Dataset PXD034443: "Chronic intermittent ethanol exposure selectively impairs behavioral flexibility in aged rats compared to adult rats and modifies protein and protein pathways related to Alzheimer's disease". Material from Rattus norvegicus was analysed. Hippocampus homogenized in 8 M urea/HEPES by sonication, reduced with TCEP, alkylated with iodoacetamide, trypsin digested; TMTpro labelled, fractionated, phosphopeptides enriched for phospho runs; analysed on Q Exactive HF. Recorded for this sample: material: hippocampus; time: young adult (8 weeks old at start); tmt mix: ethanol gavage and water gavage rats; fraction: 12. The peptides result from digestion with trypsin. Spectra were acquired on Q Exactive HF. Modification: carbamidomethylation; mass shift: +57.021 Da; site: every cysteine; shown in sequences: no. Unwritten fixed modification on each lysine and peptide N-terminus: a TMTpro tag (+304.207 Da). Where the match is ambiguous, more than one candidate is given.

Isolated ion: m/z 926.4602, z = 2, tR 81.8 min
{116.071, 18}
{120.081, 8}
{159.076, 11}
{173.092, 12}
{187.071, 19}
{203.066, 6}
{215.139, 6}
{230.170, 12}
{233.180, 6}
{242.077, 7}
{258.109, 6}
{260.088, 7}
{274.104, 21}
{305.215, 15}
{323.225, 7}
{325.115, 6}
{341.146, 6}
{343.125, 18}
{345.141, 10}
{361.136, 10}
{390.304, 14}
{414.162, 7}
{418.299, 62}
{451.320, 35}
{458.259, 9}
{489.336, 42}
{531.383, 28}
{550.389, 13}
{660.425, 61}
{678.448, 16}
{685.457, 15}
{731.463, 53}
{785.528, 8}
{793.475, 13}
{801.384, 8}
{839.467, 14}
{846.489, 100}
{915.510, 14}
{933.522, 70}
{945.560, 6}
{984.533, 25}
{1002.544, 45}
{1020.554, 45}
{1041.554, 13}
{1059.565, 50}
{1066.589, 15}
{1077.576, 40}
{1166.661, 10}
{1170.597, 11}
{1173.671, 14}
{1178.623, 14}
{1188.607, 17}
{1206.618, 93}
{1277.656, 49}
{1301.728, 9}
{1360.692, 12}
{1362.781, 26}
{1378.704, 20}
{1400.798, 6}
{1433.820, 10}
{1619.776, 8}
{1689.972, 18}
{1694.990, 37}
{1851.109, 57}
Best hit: LLEADSSGEATGDSVP 99%
PTMs: only the fixed ones | Elemental formula: C71[13C]7H127N17[15N]2O32 | Monoisotopic mass: 1850.9070 Da | Explained intensity: 65% | Backbone bonds with an ion: 13 of 15 | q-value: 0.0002 | Measured neutral mass: 1850.906 Da | Residues the ladder does not order: G12-S14
Fragment assignments: 116.07 = y1, 159.08 = TG internal, 173.09 = AT internal, 187.07 = AD internal, 203.07 = DS internal, 215.14 = y2, 242.08 = GDS-H2O internal, 258.11 = GEA internal, 260.09 = GDS internal, 274.10 = ADS internal, 305.22 = whole tag, 345.14 = SGEA internal, 361.14 = ADSS internal, 390.30 = a1, 418.30 = b1, 531.38 = b2, 660.43 = b3, 731.46 = b4, 846.49 = b5, 915.51 = b6-H2O, 933.52 = b6, 1002.54 = b7-H2O, 1020.55 = b7, 1059.57 = b8-H2O, 1077.58 = b8, 1178.62 = a9, 1188.61 = b9-H2O, 1206.62 = b9, 1277.66 = b10, 1360.69 = b11-H2O, 1378.70 = b11, 1619.78 = b14-H2O